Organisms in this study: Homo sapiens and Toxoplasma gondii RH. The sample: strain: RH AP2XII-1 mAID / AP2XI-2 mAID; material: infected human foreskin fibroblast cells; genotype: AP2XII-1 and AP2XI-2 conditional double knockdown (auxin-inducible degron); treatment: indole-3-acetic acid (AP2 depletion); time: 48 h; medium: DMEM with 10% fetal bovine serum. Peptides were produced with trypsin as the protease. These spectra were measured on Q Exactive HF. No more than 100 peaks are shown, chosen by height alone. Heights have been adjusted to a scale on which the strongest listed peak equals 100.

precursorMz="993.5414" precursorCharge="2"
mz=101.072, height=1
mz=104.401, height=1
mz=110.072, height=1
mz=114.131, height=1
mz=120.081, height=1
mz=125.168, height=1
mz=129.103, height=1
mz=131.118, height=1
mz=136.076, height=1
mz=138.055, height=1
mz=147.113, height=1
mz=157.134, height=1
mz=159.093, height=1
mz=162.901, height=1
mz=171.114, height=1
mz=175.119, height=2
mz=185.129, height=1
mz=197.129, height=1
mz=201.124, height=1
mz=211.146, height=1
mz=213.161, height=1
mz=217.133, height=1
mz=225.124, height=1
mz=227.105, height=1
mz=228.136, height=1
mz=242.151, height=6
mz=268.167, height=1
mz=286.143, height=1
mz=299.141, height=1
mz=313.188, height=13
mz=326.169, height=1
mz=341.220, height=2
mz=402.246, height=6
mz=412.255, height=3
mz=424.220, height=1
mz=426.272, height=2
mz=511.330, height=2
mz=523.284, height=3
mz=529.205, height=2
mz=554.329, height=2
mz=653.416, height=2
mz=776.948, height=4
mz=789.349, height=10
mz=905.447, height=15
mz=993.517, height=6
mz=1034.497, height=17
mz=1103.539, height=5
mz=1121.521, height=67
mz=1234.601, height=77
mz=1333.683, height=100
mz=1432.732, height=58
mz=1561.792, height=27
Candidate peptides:
* LQALQVVLSEVW[Dioxidation]ADQVR, probability 0.85
* something unlisted, probability 0.15
Modifications: dioxidation on W12 | Explained intensity: 85% | Bonds covered: 11 of 16 | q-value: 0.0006 | Taxon: Toxoplasma gondii | Measured neutral mass: 1985.068 Da | Stretches of unproven order: L1-Q2, V11-D14, Q15-V16
Explained peaks: 101.072 -> imm Q, 157.134 -> internal AL-CO, 159.093 -> imm W, 175.119 -> y1, 185.129 -> internal AL, 201.124 -> internal LS, 213.161 -> internal VL, 225.124 -> b2-NH3, 228.136 -> internal QV, 242.151 -> b2, 313.188 -> b3, 341.220 -> internal LQV, 402.246 -> y3, 412.255 -> internal ALQV, 426.272 -> b4, 554.329 -> b5, 789.349 -> y6-NH3, 905.447 -> y7, 1034.497 -> y8, 1121.521 -> y9, 1234.601 -> y10, 1333.683 -> y11, 1432.732 -> y12